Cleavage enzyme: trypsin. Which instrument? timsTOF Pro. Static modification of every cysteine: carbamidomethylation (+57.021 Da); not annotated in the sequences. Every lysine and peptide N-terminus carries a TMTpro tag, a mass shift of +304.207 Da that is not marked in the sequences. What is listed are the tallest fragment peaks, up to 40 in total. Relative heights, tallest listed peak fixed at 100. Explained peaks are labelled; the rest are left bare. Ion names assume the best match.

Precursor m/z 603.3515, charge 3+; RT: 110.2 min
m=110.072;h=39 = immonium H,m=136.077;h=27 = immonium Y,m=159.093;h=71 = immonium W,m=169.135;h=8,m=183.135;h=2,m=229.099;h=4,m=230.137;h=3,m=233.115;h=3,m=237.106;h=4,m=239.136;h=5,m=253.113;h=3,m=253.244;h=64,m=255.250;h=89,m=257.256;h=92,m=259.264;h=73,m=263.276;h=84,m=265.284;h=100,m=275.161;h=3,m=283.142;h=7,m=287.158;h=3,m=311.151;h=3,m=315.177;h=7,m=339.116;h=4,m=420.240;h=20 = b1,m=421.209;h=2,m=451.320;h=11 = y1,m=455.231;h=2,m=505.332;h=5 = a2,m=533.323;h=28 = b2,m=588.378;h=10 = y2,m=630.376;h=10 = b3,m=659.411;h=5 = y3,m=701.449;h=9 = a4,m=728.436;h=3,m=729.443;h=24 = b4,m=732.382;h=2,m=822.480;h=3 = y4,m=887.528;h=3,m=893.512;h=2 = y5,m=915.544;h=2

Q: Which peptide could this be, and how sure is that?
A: DLPVWAYAHK [0.99]